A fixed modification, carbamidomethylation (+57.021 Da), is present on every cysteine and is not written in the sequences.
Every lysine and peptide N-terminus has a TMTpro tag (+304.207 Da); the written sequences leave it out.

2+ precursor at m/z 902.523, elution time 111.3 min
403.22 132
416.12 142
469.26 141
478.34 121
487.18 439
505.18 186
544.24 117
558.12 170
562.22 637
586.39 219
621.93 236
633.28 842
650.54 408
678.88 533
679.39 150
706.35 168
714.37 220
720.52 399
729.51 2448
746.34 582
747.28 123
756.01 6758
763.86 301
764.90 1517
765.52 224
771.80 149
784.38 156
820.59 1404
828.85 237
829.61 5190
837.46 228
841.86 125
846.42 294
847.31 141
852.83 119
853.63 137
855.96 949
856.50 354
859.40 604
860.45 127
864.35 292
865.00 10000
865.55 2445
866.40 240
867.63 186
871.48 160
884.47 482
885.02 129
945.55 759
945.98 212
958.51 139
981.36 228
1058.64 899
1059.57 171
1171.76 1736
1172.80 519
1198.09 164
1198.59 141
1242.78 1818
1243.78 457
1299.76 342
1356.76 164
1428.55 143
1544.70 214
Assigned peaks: 562.22 is y7; 633.28 is y8; 746.34 is y9; 859.40 is y10; 846.42 is b5; 945.55 is b6; 1058.64 is b7; 1171.76 is b8; 1242.78 is b9; 747.28 is y9 M+1; 847.31 is b5 M+1; 860.45 is y10 M+1; 1059.57 is b7 M+1; 1172.80 is b8 M+1; 1243.78 is b9 M+1
Putative peptide: TVDLLVLLAGGTAEAG
Confidence: 99%
Alternatives: n/a
Modifications: only the fixed ones | Theoretical neutral mass: 1803.0314 Da | Intensity explained: 20% | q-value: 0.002 | From protein: Phenylalanine--tRNA ligase beta subunit (pheT, A0ABY3WN90) | Measured neutral mass: 1803.031 Da | Specificity: one end was not made by the enzyme

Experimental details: The origin of the sample is Streptomyces formicae. The sample: material: whole-cell biomass; medium: SFM agar; time: 5 days growth. Enzymatic digestion was performed using trypsin. Instrument: Orbitrap Eclipse (fragmentation by CID). Fragment tolerance: 0.5 m/z.